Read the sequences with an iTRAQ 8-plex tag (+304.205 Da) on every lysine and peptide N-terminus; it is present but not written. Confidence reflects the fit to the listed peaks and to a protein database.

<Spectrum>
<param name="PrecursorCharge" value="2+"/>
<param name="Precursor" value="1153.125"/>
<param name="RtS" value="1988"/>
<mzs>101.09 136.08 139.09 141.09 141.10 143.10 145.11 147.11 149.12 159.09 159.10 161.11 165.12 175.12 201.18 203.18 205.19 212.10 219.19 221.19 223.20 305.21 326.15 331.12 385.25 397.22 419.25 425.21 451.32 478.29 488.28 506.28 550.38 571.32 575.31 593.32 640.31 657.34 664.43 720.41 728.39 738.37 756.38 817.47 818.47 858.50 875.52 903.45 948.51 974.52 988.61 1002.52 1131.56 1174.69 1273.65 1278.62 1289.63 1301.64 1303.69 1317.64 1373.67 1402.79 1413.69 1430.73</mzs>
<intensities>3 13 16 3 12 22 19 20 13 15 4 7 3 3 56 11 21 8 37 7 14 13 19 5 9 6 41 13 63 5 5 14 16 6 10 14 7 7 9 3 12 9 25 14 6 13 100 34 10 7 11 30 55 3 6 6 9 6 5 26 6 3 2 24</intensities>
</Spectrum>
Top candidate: NSSYFVEWIPNNVK, 0.99
Modified residues: only the fixed ones
Molecular formula: C93[13C]14H161N25[15N]2O29
Explained intensity: 62%
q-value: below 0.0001
Neutral mass: 2304.235 Da
Residues whose order the peaks leave open: P10-N11
Assignments:
- Imm-Y, 136.08
- Imm-W, 159.09
- int PN, 212.10
- intact tag, 305.21
- int PNN, 326.15
- int WIP, 397.22
- b1, 419.25
- int PNNV, 425.21
- y1, 451.32
- a2, 478.29
- b2-H2O, 488.28
- b2, 506.28
- y2, 550.38
- b3-H2O, 575.31
- b3, 593.32
- y3, 664.43
- b4-H2O, 738.37
- b4, 756.38
- y5-NH3, 858.50
- y5, 875.52
- b5, 903.45
- a6, 974.52
- y6, 988.61
- b6, 1002.52
- b7, 1131.56
- y7, 1174.69
- a8, 1289.63
- b8, 1317.64
- y9, 1402.79
- b9-NH3, 1413.69
- b9, 1430.73

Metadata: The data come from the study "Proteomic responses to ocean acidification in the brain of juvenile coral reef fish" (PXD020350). The sample analysed here came from Acanthochromis polyacanthus. Protein cleavage by trypsin. What were the spectra measured on? Q Exactive HF.